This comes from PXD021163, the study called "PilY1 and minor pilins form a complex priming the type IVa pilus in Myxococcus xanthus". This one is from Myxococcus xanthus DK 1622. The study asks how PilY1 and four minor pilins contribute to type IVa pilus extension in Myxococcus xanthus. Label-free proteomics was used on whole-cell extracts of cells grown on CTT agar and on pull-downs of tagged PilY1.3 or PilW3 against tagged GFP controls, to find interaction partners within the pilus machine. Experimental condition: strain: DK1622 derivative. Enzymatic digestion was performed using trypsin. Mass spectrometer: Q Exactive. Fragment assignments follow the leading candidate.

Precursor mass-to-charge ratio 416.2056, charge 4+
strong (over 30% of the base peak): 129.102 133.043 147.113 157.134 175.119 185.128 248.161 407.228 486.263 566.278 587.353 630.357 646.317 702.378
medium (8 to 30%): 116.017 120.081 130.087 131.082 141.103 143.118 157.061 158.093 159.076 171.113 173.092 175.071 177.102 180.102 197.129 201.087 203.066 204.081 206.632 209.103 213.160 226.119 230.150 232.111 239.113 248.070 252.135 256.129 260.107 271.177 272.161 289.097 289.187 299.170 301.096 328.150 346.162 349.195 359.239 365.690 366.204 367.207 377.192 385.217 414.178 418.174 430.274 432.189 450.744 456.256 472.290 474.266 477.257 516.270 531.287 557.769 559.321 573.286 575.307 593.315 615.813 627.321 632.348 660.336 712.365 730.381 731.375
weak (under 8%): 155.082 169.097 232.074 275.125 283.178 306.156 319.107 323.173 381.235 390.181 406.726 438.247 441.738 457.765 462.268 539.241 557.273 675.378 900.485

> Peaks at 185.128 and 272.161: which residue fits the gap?
gap=87.033; residue=serine (S); residue mass=87.032

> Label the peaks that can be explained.
147.113 y1
248.161 y2
385.217 y3
456.256 y4
593.315 y5
730.381 y6
365.690 y6++
900.485 y8
450.744 y8++
486.263 y9++
566.278 y10++
615.813 y11++
185.128 b2
272.161 b3
432.189 b4
129.102 y1-H2O
130.087 y1-NH3
230.150 y2-H2O
367.207 y3-H2O
438.247 y4-H2O
575.307 y5-H2O
712.365 y6-H2O
441.738 y8-H2O++
477.257 y9-H2O++
557.273 y10-H2O++
557.769 y10-NH3++
414.178 b4-H2O
157.134 a2
289.097 internal C(+57.02)AG
301.096 internal ASC(+57.02)-H2O
319.107 internal ASC(+57.02)
346.162 internal HHA
418.174 internal ASC(+57.02)V
133.043 C(cam) immonium

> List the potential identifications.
{"IASC(+57.02)VC(+57.02)AGLHHAHTK": "firm"}

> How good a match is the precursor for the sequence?
Calc. m/z 416.2054, error +0.4 ppm.

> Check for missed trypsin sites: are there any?
None.